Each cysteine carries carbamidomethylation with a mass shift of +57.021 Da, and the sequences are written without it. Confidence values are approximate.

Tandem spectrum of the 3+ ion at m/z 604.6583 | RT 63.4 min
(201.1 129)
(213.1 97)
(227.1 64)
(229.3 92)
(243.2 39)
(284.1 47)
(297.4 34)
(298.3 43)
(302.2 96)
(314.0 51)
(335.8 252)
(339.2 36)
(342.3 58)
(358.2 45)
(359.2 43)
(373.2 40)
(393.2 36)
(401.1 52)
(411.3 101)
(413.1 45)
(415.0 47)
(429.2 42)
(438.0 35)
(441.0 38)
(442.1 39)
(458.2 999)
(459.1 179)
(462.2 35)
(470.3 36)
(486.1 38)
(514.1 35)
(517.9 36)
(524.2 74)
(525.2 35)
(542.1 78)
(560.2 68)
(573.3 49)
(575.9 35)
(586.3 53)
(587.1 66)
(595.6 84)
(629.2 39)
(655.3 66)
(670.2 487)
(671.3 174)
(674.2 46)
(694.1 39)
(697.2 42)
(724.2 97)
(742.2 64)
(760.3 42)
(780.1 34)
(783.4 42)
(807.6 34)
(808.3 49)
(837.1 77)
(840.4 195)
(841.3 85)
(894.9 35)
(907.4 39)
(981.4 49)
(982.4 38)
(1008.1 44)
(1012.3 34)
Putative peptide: EVLSMLSLVGIPDPGER
Estimated confidence: near certain, 99%
PTMs: none | Calculated mass: 1810.9499 Da | Matched intensity: 56% | Bond coverage: 10 of 16 | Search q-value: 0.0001 | Protein: Dipeptide transport ATP-binding protein DppD (dppD, P26905) | Protein positions: 132-148 | Residues whose order the peaks leave open: E1-L3, L6-S7, P14-R17
Peak assignments:
| m/z | ion |
|---|---|
| 201.1 | a2 |
| 335.8 | y6++ |
| 342.3 | b3 |
| 411.3 | b4-H2O |
| 429.2 | b4 |
| 458.2 | y4 |
| 459.1 | y4 M+1 |
| 470.3 | y9++ |
| 560.2 | b5 |
| 573.3 | y5 |
| 655.3 | b6-H2O |
| 670.2 | y6 |
| 671.3 | y6 M+1 |
| 760.3 | b7 |
| 783.4 | y7 |
| 840.4 | y8 |
| 841.3 | y8 M+1 |

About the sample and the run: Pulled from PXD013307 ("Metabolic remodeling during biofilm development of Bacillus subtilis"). Sample from Bacillus subtilis subsp. subtilis NCIB 3610 = ATCC 6051 = DSM 10. Proteins were cut into peptides with trypsin. Peptide fragmentation: HCD. The fragment scans are low resolution (about ±0.5 m/z).